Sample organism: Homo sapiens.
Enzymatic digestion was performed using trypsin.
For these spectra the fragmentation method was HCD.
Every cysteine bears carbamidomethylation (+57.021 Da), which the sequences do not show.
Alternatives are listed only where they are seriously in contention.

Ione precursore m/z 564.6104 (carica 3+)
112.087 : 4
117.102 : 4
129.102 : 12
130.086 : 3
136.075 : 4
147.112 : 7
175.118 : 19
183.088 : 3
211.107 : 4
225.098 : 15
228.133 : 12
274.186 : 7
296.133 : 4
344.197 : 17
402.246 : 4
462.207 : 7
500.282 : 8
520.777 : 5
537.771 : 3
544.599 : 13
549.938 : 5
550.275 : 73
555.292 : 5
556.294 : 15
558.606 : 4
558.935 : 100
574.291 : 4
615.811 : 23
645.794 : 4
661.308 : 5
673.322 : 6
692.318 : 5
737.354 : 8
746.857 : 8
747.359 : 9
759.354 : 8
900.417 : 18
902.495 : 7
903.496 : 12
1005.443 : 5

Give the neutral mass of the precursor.
With 1.00728 as the proton mass, (m/z − 1.00728) × 3 = 1690.809 Da.

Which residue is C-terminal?
The residue is arginine (R).

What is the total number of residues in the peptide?
Its length is 14 residues.

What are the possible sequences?
(carb)-RFDAQTGADREVQR
Confidence: very high, 99%

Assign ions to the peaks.
112.087,Imm-R-NH3
175.118,y1
228.133,internal VQ
344.197,y5++
402.246,y3
462.207,b3
558.606,parent-H2O+++
558.935,parent-NH3+++
615.811,y11++
645.794,b11++
661.308,b5
673.322,y12++
746.857,y13++
747.359,y13++ iso1
759.354,b13++
1005.443,b9

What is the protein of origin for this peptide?
26S proteasome regulatory subunit 6B (PSMC4, P43686), residues 274 to 287.

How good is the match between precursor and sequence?
The calculated value is m/z 564.6118, and the resulting error is -2.5 ppm.